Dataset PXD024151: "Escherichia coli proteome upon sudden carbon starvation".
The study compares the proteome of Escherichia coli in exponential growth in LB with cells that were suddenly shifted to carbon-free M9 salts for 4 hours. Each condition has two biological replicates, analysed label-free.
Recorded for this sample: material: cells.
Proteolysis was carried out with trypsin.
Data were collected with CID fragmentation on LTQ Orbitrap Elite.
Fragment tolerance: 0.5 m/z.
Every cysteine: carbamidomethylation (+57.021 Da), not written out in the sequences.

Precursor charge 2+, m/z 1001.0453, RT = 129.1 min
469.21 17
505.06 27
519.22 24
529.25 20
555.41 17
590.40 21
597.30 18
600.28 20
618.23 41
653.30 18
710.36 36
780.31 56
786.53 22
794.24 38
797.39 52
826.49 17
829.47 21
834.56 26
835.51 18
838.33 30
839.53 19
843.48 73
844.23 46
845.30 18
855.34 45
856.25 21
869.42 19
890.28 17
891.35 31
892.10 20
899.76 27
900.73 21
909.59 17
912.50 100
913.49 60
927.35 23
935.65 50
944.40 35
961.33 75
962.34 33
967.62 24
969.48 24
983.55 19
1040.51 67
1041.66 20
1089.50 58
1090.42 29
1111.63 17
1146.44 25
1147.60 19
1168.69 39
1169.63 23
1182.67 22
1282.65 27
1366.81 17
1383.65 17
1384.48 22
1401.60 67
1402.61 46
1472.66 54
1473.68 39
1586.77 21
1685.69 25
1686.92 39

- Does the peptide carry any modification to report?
  No reportable modification.

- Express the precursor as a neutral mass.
  First m/z − 1.00728, then × 2: 2000.076 Da.

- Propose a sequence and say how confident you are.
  {"VEFEITNGAKGPSAANVIAL": "near certain"}

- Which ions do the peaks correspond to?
  505.06	b4
529.25	y5
600.28	y6 or b5-H2O
618.23	b5
653.30	y7-H2O
843.48	b17^2
855.34	y9
856.25	y9 isotope
890.28	b8
912.50	y10
913.49	y10 isotope
935.65	b19^2
944.40	b9-NH3
961.33	b9
962.34	b9 isotope
1040.51	y11
1041.66	y11 isotope
1089.50	b10
1090.42	b10 isotope
1111.63	y12
1146.44	b11
1147.60	b11 isotope
1168.69	y13
1169.63	y13 isotope
1282.65	y14
1383.65	y15 or b14-H2O
1401.60	b14
1402.61	b14 isotope
1472.66	b15
1473.68	b15 isotope
1586.77	b16
1685.69	b17

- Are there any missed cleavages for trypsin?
  missed=1; after K10.